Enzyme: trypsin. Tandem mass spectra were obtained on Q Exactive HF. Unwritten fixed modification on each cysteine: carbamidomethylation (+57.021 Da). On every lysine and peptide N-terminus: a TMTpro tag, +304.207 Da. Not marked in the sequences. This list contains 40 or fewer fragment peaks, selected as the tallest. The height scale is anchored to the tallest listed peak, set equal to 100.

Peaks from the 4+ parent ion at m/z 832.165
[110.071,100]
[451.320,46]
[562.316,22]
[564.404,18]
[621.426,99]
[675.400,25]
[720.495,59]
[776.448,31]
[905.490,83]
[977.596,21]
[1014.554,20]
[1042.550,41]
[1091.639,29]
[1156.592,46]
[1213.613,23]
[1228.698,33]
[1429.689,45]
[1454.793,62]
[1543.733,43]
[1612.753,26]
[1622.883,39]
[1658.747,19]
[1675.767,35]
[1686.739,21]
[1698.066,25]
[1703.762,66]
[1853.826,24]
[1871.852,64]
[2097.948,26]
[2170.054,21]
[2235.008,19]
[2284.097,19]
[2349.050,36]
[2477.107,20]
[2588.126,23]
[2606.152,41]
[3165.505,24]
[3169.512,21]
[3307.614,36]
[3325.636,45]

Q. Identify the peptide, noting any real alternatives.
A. EQLTEHNGTDNCPAPEHNQEVGLK
Assignment confidence: high, 99%

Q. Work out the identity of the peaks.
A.
  110.071 imm(H)
  621.426 y(3)
  905.490 b(5)
  1703.762 b(12)
  1871.852 b(14)
  1454.793 y(10)
  720.495 y(4)
  451.320 y(1)
  1156.592 b(7)
  3325.636 p
  1429.689 b(10)
  1543.733 b(11)
  1042.550 b(6)
  2606.152 b(20)
  1622.883 y(12)
  2349.050 b(18)
  1675.767 a(12)
  1228.698 y(8)
  776.448 b(4)
  1091.639 y(7)
  2097.948 b(16)
  675.400 b(3)
  1853.826 b(14)-H2O
  1213.613 b(8)
  2588.126 b(20)-H2O
  562.316 b(2)
  977.596 y(6)
  2170.054 y(17)
  1686.739 b(12)-NH3
  2477.107 b(19)
  1014.554 a(6)
  2284.097 y(18)
  2235.008 b(17)
  564.404 y(2)

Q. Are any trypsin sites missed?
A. No, none.

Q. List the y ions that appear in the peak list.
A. y1, y2, y3, y4, y6, y7, y8, y10, y12, y17 and y18.